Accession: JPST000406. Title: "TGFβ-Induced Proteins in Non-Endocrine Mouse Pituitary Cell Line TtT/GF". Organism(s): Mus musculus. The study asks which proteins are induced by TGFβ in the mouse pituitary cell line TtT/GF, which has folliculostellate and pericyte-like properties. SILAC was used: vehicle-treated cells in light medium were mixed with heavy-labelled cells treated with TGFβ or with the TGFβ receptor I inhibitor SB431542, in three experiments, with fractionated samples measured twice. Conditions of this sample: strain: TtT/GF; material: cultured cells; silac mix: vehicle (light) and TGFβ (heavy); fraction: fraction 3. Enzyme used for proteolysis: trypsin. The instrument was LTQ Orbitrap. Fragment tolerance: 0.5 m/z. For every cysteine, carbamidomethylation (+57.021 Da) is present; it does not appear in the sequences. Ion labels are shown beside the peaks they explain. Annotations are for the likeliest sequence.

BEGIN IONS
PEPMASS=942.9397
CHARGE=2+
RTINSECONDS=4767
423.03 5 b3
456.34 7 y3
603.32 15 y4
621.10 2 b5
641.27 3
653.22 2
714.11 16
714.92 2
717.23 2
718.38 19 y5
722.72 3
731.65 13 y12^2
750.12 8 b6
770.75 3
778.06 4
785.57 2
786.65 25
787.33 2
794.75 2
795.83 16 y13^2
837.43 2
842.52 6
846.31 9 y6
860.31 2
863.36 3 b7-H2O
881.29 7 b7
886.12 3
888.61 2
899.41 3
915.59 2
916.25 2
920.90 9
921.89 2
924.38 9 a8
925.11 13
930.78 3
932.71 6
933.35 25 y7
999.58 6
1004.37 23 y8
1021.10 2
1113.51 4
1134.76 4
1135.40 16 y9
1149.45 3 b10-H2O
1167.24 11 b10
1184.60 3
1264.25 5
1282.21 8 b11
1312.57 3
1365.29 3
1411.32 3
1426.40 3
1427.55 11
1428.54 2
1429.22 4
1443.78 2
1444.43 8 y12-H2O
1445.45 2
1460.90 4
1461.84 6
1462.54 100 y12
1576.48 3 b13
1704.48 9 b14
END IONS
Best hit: FFQPTEMASQDFFQR[Label:13C(6)], 99%
Calculated mass: 1883.8608 Da; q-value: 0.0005; Source protein: AP-2 complex subunit alpha-2 (Ap2a2, P17427); Protein positions: 825-839; Order taken from the database: P4-T5